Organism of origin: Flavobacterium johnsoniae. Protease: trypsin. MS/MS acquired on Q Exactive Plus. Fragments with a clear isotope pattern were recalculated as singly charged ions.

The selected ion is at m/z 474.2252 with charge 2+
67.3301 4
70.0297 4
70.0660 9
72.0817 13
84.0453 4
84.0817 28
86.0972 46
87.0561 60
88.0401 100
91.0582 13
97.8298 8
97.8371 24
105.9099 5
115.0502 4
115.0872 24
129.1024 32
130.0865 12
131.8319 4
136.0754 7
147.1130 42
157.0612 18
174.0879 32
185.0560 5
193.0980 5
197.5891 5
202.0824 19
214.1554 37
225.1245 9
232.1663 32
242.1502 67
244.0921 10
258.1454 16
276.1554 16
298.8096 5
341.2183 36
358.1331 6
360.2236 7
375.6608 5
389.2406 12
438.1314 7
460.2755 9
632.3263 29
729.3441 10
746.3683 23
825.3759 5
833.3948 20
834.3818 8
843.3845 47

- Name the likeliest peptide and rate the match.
  NSND(+57.02)ALEK [strong, 90%]

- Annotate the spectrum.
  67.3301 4 unassigned
70.0297 4 unassigned
70.0660 9 unassigned
72.0817 13 unassigned
84.0453 4 imm. E-H2O
84.0817 28 imm. K-NH3
86.0972 46 imm. L/I
87.0561 60 a1+
88.0401 100 unassigned
91.0582 13 unassigned
97.8298 8 unassigned
97.8371 24 unassigned
105.9099 5 unassigned
115.0502 4 unassigned
115.0872 24 unassigned
129.1024 32 y1-H2O+
130.0865 12 y1-NH3+
131.8319 4 unassigned
136.0754 7 unassigned
147.1130 42 y1+
157.0612 18 unassigned
174.0879 32 a2+
185.0560 5 b2-NH3+
193.0980 5 unassigned
197.5891 5 unassigned
202.0824 19 b2+
214.1554 37 unassigned
225.1245 9 unassigned
232.1663 32 unassigned
242.1502 67 unassigned
244.0921 10 unassigned
258.1454 16 y2-H2O+
276.1554 16 y2+
298.8096 5 unassigned
341.2183 36 unassigned
358.1331 6 ND(+57.02)A internal
360.2236 7 unassigned
375.6608 5 unassigned
389.2406 12 y3+
438.1314 7 unassigned
460.2755 9 y4+
632.3263 29 y5+
729.3441 10 y6-NH3+
746.3683 23 y6+
825.3759 5 unassigned
833.3948 20 y7+
834.3818 8 unassigned
843.3845 47 unassigned

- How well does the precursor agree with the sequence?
  m/z calculated: 474.2251. Resulting error: +0.3 ppm.

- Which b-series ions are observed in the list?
  b2.